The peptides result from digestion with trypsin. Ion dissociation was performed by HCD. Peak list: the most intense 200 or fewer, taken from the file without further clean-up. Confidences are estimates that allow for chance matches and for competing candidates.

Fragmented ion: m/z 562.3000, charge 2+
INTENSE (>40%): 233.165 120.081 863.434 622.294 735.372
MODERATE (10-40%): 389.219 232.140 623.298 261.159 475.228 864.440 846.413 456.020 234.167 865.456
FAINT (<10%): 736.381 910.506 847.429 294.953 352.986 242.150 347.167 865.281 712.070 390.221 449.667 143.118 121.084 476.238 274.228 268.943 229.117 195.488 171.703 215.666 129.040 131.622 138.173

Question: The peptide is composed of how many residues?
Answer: The peptide is 9 residues long.

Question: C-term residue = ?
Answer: Arginine (R).

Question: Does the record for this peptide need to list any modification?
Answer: No modifications to list.

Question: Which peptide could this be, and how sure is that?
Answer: FIQLFQDGR, 99%

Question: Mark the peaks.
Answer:
120.081: immonium F
121.084: immonium F 13C
232.140: y2
233.165: a2
234.167: a2 13C
242.150: int. IQ
261.159: b2
347.167: y3
389.219: b3
390.221: b3 13C
475.228: y4
622.294: y5
623.298: y5 13C
735.372: y6
736.381: y6 13C
846.413: y7-NH3
863.434: y7
864.440: y7 13C

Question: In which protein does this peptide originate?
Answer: Protein FAM13A (FAM13A, O94988), residues 137 to 145.

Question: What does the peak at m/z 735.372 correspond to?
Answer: The identity of the m/z 735.372 peak is y6: the last 6 residues (LFQDGR), charge 1+.